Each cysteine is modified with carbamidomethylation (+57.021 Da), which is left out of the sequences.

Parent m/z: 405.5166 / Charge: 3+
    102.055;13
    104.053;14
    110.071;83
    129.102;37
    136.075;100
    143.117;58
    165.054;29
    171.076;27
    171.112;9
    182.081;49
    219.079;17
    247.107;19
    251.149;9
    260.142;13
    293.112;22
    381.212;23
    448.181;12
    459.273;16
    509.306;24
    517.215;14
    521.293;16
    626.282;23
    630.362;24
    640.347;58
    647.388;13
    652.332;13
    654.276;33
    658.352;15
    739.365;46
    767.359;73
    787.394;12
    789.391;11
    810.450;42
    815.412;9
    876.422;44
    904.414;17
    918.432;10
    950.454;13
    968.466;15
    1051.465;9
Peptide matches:
* DMNRHLHEY 99%
Formula: C51H75N17O16S
Share of listed intensity explained: 57%
Precursor neutral mass: 1213.528 Da
Residues whose order the peaks leave open: D1-M2, N3-R4
Assigned peaks:
182.081  y1
448.181  y3
968.466  y7
517.215  b4
654.276  b5
767.359  b6
904.414  b7
293.112  y2-H2O
950.454  y7-H2O
219.079  a2
626.282  a5
739.365  a6
876.422  a7
251.149  internal HL
521.293  internal NRHL
102.055  imm. E
104.053  imm. M
110.071  imm. H
136.075  imm. Y

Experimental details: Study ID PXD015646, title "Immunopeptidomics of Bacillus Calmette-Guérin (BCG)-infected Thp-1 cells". Conditions of this sample: organism: Homo sapiens infected with Mycobacterium bovis BCG; strain: THP-1; material: macrophage-like cells (PMA-differentiated); treatment: infection with BCG-GFP; extract: HLA class I-bound peptides (W6/32 immunoprecipitation); fraction: pooled odd HPLC fractions. Protease: none. The measurements were made on Orbitrap Fusion Lumos.